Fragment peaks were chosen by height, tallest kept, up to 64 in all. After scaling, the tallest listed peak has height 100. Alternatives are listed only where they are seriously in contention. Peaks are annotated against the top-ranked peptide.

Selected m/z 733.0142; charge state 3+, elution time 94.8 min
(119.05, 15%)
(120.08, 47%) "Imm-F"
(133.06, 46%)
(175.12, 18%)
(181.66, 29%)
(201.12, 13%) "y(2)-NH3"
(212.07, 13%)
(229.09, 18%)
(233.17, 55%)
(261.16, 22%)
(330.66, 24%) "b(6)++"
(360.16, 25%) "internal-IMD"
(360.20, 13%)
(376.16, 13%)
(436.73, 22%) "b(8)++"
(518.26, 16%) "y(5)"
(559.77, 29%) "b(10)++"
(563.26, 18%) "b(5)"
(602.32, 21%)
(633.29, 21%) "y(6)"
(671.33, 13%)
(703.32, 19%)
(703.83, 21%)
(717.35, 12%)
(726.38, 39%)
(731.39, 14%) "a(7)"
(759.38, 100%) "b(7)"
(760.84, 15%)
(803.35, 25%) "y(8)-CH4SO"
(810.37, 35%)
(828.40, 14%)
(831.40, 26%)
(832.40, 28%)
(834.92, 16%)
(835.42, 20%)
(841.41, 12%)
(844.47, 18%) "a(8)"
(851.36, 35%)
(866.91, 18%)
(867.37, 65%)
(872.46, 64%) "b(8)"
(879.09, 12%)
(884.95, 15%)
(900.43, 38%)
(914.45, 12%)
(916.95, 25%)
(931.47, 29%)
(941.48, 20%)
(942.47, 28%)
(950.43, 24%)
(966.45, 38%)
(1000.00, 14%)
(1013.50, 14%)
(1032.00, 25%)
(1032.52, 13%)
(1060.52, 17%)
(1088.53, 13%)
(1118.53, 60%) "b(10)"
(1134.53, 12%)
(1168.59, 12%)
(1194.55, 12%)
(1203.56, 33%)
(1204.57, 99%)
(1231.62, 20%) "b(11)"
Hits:
  FRDGSPVIMDLVSM(ox)DNADAK	70%
  FRDGSPVIM(ox)DLVSMDNADAK	20%
Protein: Cell division protein SepF (sepF, P9WGJ5); Protein positions: 148-167; Neutral mass: 2196.021 Da

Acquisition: The sample originates from Mycobacterium tuberculosis H37Rv. Proteins were proteolysed with trypsin. MS/MS acquired on Orbitrap Eclipse.